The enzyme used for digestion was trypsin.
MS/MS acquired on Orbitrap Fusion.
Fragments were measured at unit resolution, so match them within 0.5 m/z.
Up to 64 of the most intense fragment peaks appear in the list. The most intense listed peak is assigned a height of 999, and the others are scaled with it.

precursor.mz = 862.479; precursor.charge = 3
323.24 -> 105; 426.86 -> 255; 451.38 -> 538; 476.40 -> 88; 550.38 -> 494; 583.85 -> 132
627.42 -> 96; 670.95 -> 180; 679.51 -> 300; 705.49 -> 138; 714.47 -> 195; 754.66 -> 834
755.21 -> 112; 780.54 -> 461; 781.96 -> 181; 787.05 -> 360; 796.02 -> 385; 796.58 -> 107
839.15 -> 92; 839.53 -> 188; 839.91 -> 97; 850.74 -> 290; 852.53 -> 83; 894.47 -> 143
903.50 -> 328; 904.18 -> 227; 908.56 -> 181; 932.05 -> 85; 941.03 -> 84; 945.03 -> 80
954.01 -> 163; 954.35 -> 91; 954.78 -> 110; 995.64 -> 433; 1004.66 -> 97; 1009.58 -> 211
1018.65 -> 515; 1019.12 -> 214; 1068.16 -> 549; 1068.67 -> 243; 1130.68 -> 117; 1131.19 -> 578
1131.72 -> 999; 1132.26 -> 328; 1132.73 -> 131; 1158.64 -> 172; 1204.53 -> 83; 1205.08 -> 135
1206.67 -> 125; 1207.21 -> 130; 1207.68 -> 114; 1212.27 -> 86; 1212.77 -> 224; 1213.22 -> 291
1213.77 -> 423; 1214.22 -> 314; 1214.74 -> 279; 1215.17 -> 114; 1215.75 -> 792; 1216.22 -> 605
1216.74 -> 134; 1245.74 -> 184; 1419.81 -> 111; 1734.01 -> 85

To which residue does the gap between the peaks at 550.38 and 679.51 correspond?
It works out to 129.13, which fits glutamate (E) (residue mass 129.04).

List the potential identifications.
[+304.2071]-K[+304.2071]DVSQSSSYSQTEVK[+304.2071] 0.99

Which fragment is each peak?
y1 at 451.38; y2 at 550.38; y3 at 679.51; y4 at 780.54; y5 at 908.56; y6 at 995.64; y7 at 1158.64; y8 at 1245.74; y10 at 1419.81; y13 at 1734.01; b2 at 852.53; b2²⁺ at 426.86; b3²⁺ at 476.40; b5²⁺ at 583.85; b6²⁺ at 627.42; b7²⁺ at 670.95; b8²⁺ at 714.47; b9²⁺ at 796.02; b10²⁺ at 839.53; b11²⁺ at 903.50; b12²⁺ at 954.01; b13²⁺ at 1018.65; b14²⁺ at 1068.16; b8-H2O²⁺ at 705.49; b9-H2O²⁺ at 787.05; b11-H2O²⁺ at 894.47; b12-H2O²⁺ at 945.03; b13-H2O²⁺ at 1009.58

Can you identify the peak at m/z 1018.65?
mz=1018.65; ion=b13²⁺; description=the first 13 residues (KDVSQSSSYSQTE), charge 2+

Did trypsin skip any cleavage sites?
1 skipped, after K1.

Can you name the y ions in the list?
y1, y2, y3, y4, y5, y6, y7, y8, y10 and y13.

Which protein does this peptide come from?
Semenogelin II (A0A5F8AN13), residues 301 to 315 (not unique: other genes encoding it, 1).